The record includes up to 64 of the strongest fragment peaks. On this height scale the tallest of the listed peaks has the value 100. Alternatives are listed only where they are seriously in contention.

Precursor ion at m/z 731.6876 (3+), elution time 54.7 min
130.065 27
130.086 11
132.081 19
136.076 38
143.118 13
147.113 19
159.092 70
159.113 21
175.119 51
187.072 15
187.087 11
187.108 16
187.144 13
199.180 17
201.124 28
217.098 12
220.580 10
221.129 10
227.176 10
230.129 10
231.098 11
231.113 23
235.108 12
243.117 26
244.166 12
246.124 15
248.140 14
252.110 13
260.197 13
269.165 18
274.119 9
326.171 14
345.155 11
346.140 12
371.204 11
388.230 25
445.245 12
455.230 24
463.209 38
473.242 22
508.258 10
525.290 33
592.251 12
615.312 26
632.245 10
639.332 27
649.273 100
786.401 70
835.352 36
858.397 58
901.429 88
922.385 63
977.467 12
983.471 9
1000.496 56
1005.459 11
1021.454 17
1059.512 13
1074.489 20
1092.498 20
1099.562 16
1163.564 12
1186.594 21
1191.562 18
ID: FKDTYFVTGIVSWGEGC[Carbamidomethyl]AR
Reliability: 99%
Alternatives: none
Monoisotopic mass: 2192.0361 Da
Error: +2.2 ppm
Explained intensity: 31%
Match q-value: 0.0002
Source protein: Coagulation factor X (F10, F6TDH5)
Position in protein: 428-446
Protein's organism: Equus caballus
Neutral mass: 2192.041 Da
Order taken from the database: F1-T8, G16-A18
Assignments: 175.119: y1; 463.209: y4; 592.251: y5; 649.273: y6; 835.352: y7; 922.385: y8; 1021.454: y9; 1191.562: y11; 1059.512: b9; 632.245: y6-NH3; 136.076: imm Y; 159.092: imm W

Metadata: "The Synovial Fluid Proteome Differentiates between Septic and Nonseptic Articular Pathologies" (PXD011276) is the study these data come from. The biological material was derived from Equus caballus. Digestion protease: trypsin. Mass spectrometer used: Q Exactive.